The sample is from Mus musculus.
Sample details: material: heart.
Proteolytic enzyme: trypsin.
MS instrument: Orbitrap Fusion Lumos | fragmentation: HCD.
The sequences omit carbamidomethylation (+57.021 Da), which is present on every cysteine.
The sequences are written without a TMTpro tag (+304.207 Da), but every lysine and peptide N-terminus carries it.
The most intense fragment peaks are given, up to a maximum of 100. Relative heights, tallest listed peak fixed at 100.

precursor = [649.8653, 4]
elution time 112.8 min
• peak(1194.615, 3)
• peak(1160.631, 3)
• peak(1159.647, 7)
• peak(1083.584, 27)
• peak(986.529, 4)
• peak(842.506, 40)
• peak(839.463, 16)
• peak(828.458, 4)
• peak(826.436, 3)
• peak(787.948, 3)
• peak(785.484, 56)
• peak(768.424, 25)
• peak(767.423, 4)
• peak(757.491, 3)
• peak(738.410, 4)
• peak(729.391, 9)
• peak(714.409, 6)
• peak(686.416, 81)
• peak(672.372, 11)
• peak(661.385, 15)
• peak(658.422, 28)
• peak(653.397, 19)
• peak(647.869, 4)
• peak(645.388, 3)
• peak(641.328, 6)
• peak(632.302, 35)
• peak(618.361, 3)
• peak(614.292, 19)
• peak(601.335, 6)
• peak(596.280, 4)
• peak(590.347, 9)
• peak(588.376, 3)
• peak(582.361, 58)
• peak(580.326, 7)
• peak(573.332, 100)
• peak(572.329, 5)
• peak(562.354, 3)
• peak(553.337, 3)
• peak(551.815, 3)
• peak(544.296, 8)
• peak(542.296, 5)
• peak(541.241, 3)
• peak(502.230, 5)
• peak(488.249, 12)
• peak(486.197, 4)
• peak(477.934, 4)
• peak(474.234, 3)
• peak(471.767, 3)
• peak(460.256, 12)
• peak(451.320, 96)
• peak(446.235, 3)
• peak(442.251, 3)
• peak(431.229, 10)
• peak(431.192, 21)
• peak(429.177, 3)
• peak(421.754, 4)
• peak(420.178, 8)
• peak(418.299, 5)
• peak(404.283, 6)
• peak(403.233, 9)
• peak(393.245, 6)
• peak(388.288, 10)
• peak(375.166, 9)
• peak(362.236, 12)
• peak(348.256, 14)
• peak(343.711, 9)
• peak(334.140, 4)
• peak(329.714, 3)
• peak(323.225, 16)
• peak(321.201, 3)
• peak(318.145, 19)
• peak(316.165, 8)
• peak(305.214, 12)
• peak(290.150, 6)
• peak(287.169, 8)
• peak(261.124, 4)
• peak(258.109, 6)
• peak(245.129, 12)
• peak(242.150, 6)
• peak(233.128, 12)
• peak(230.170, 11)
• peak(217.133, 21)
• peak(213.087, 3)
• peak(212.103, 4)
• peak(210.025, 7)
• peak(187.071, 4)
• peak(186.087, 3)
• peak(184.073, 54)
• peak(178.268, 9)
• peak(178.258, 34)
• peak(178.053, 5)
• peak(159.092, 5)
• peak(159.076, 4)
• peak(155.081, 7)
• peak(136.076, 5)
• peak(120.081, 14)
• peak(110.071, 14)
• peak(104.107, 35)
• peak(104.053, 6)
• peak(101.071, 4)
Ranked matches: {"GPNIVGPYGILQPFADAMK": 0.99}
PTMs: only the fixed ones; Error: -2.3 ppm; Intensity explained: 61%; Backbone bonds with an ion: 13 of 18; Order not shown by the fragments: P2-N3, P7-G9, I10-Q12
Peak identities:
Imm-Q	101.07
Imm-M	104.05
Imm-F	120.08
Imm-Y	136.08
int GP	155.08
int AD-CO	159.08
int AD	187.07
int PN	212.10
int PF-CO	217.13
int PY-CO	233.13
int LQ	242.15
int PF	245.13
int ADA	258.11
int PY	261.12
cleaved tag	305.21
int PFA	316.17
int GPY	318.15
int FAD	334.14
b1	362.24
int GPYG	375.17
int PFAD	431.19
int PYGI	431.23
y1	451.32
int PFADA	502.23
y7++	542.30
b3	573.33
y2	582.36
y3	653.40
a4	658.42
int PYGILQ	672.37
b4	686.42
a5	757.49
y4	768.42
b5	785.48
y5	839.46
b6	842.51
y6	986.53
y7	1083.58
b9	1159.65
y8-NH3	1194.62